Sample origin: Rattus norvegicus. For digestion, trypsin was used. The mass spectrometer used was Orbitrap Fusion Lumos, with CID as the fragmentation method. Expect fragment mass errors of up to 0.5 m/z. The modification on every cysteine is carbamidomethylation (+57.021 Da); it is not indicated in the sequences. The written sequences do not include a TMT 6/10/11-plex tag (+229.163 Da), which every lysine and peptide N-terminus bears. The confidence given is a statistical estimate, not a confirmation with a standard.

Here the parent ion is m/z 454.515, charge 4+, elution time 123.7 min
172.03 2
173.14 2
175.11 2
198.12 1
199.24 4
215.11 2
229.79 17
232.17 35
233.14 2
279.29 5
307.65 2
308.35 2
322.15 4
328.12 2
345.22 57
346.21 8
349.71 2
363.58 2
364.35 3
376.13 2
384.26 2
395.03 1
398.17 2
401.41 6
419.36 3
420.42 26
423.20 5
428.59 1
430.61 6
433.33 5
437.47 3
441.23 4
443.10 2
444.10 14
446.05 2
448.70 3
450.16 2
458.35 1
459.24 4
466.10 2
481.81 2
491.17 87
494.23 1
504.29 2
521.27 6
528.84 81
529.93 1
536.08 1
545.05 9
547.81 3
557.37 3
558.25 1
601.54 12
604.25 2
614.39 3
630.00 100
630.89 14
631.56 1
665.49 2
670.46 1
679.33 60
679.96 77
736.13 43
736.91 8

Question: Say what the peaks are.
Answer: 175.11 (y1); 232.17 (y2); 345.22 (y3); 229.79 (y4^2); 557.37 (y5); 279.29 (y5^2); 614.39 (y6); 364.35 (y7^2); 545.05 (b7^2); 601.54 (b8^2); 630.00 (b9^2); 679.33 (b10^2); 736.13 (b11^2); 491.17 (b11^3); 528.84 (b12^3); 215.11 (y2-NH3); 420.42 (b9^3 or y8-NH3^2); 558.25 (y5 M+1)

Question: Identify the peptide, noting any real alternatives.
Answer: NLHHEVELGVLLGR
P(correct): 0.99

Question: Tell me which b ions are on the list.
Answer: b7, b8, b9, b10, b11 and b12.